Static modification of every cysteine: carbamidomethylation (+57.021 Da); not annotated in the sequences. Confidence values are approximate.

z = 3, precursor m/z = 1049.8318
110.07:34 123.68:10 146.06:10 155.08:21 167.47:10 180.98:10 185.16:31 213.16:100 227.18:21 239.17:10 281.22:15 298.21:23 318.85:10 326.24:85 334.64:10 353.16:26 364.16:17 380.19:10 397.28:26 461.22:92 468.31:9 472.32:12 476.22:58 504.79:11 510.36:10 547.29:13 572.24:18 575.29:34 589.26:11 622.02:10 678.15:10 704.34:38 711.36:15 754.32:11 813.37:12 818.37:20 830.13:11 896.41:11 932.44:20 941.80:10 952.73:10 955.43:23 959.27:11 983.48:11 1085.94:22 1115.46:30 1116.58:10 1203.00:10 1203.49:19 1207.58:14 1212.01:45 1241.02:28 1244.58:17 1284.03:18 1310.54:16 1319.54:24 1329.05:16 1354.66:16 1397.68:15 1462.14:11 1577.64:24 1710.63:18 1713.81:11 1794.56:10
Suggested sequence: LVLLAASGPGVYGDEQSEFVCHTQQPGCK, strong, 90%
Modifications: only the fixed ones
Precursor error: -2.1 ppm
Explained intensity: 54%
Measured neutral mass: 3146.474 Da
What each peak is: 213.16 [b2], 461.22 [y4], 326.24 [b3], 1212.01 [y21²⁺], 110.07 [Imm-H], 185.16 [a2], 1115.46 [y9], 397.28 [int VLLA], 1577.64 [y13], 1319.54 [y24²⁺], 955.43 [y8], 298.21 [int LLA], 155.08 [int GP], 227.18 [int LL], 818.37 [y7], 1203.49 [y21-NH3²⁺], 572.24 [y5-NH3], 1284.03 [y23²⁺], 364.16 [y3], 1310.54 [y24-H2O²⁺], 1207.58 [b23-NH3²⁺], 589.26 [int PGVYGD], 1203.00 [y21-H2O²⁺], 510.36 [b5]

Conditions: The sample analysed here came from Homo sapiens. Recorded for this sample: clinical group: histologically normal; time: adult; material: spinal cord; extract: basic reversed-phase peptide fractionation; method: basic reversed-phase fractionation, LTQ Orbitrap Elite; fraction: 22. Proteins were proteolysed with trypsin. The experiment used HCD for fragmentation.